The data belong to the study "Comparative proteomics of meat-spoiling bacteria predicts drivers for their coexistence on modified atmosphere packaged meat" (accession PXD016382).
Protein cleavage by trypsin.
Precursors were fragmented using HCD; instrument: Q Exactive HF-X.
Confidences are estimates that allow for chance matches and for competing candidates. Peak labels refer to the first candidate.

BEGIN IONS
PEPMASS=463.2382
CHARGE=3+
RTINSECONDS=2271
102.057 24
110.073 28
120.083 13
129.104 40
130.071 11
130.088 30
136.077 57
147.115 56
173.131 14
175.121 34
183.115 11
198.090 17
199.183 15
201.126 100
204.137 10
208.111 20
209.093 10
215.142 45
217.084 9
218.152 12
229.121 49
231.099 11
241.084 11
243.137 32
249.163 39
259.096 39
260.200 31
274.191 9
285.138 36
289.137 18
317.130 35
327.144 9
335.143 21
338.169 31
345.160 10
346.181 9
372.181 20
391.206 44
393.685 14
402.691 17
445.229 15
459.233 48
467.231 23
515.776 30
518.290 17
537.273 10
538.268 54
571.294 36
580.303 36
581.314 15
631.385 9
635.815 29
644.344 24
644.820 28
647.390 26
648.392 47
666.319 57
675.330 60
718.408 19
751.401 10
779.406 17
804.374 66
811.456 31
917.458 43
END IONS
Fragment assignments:
m/z 102.06: imm E
m/z 110.07: imm H
m/z 136.08: imm Y
m/z 175.12: y1+
m/z 201.13: a2+
m/z 215.14: internal EI-CO
m/z 229.12: b2+
m/z 231.10: internal EE-CO
m/z 241.08: internal EE-H2O
m/z 243.14: internal EI
m/z 259.10: internal EE
m/z 338.17: y5++
m/z 372.18: internal EEI
m/z 393.69: y6-H2O++
m/z 402.69: y6++
m/z 459.23: y7++
m/z 467.23: y3+
m/z 515.78: y8++
m/z 538.27: y4+
m/z 571.29: y9-H2O++
m/z 580.30: y9++
m/z 635.82: y10-H2O++
m/z 644.82: y10++
m/z 675.33: y5+
m/z 804.37: y6+
m/z 917.46: y7+
Top candidate: VEEIIEHAYER, probability 0.99
Calculated mass: 1386.6779 Da; Error: +10.7 ppm; Bond coverage: 9 of 10; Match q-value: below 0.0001; Source protein: Ribonuclease R (rnr, A0AB35FX91); Species: Leuconostoc gelidum; Neutral mass: 1386.693 Da